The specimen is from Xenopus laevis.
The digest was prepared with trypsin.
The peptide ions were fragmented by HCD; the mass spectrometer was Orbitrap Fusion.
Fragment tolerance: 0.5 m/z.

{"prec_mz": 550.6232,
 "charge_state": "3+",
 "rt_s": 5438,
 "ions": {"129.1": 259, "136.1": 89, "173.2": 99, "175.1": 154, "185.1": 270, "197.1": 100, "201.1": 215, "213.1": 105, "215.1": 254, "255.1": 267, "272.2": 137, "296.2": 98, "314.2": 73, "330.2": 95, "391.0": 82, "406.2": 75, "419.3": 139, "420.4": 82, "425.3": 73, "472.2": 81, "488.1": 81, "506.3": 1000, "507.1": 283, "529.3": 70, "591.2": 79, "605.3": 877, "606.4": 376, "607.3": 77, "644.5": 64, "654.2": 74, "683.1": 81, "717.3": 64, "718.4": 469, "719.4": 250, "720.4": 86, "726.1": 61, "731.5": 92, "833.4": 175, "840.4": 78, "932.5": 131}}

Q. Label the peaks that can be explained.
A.
175.1	y1 +R
272.2	y2 +P
419.3	y3 +F
506.3	y4 +S
605.3	y5 +V
718.4	y6 +I
314.2	b3 +EIA
833.4	b8
932.5	b9 +V
255.1	y2-NH3
296.2	b3-H2O
425.3	b4-H2O
215.1	a2
507.1	y4 M+1
606.4	y5 M+1

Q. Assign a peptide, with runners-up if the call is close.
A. EIAEEFGGVIVSFPR
Conf.: very high, 99%
Not ruled out: n/a

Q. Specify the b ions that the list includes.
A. b3, b8 and b9.